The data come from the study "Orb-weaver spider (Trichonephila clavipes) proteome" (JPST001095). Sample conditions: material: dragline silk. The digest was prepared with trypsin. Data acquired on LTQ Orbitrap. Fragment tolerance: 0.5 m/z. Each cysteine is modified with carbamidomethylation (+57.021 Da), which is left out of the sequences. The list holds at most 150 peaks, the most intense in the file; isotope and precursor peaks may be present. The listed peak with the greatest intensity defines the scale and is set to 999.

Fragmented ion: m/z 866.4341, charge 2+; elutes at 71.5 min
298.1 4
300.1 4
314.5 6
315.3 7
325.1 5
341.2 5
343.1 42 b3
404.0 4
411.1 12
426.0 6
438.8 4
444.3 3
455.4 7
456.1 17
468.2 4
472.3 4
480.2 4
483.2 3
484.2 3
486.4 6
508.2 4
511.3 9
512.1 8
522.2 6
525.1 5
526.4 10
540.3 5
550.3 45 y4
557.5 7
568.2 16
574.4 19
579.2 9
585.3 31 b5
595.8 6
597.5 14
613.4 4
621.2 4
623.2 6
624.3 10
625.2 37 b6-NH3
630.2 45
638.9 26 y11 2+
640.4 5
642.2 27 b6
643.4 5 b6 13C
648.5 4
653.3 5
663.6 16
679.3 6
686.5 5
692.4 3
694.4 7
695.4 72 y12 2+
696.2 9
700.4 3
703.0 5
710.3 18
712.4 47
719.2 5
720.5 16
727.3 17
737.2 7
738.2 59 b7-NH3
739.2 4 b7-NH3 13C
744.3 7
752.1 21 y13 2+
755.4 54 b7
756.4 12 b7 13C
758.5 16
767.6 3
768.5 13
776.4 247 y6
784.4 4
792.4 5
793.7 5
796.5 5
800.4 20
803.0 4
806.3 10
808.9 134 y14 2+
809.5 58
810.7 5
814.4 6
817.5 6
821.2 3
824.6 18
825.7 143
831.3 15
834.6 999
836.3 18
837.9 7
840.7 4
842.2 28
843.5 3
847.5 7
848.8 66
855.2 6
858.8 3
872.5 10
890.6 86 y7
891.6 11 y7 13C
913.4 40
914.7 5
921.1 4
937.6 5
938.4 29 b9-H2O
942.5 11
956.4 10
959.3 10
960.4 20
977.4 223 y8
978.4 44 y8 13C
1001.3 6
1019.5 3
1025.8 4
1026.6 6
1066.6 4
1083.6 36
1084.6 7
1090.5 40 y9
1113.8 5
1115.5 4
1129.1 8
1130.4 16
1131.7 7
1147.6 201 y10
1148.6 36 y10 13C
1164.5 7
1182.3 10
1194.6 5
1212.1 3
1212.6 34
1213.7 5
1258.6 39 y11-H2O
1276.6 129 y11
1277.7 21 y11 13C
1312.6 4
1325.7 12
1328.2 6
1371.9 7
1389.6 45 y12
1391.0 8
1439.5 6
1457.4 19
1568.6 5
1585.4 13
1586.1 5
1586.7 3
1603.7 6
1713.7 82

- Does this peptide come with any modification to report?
  Yes, specifically oxidation on M12.

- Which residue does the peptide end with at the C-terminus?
  Lysine (K).

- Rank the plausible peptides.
  DNIIEGISNPEM[Oxidation]QKK, secure

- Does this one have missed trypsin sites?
  1, located after K14.

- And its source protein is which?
  Spider silk-constituting element SpiCE-NMa1 (SpiCE-NMa1, A0A8X6WFD3), residues 72 to 86.